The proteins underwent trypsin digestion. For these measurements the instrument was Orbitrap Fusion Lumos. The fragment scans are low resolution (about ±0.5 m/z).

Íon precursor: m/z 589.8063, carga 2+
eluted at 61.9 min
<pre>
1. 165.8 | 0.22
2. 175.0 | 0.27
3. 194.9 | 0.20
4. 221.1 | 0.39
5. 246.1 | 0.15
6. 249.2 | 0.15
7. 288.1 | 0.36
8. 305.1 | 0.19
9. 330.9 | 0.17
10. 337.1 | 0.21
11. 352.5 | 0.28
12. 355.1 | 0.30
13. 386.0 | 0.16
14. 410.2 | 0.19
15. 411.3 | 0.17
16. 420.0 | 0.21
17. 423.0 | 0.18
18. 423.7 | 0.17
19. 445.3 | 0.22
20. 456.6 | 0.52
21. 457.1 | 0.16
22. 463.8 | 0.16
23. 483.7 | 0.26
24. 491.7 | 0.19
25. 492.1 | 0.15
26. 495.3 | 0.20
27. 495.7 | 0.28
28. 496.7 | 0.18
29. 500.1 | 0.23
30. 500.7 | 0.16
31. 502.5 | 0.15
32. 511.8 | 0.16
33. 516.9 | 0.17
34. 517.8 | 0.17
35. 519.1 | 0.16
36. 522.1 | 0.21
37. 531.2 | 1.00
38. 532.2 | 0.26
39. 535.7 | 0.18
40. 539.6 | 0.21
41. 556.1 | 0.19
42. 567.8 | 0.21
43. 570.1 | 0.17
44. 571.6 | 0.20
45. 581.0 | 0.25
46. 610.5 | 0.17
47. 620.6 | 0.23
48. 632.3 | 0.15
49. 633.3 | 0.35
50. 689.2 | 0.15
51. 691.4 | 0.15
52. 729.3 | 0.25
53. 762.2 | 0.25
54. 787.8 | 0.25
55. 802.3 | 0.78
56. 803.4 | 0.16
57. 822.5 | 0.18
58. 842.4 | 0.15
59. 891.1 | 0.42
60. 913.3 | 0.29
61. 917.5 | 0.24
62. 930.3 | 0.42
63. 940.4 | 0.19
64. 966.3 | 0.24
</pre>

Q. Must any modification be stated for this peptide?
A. No modification to report.

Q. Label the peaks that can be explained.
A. y3+ = 305.1; y5+ = 531.2; y6+ = 632.3; y8+ = 802.3; y9+ = 930.3; b2+ = 249.2; y3-NH3+ = 288.1; a2+ = 221.1; b9-H2O+ or y9-NH3+ = 913.3; parent-H2O++ = 581.0; y5+ iso1 = 532.2; y8+ iso1 = 803.4

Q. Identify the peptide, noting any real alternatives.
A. TFQGLTPEGTK, confident

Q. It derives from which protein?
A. DNA gyrase subunit B (gyrB, Q0KFR6), residues 729 to 739.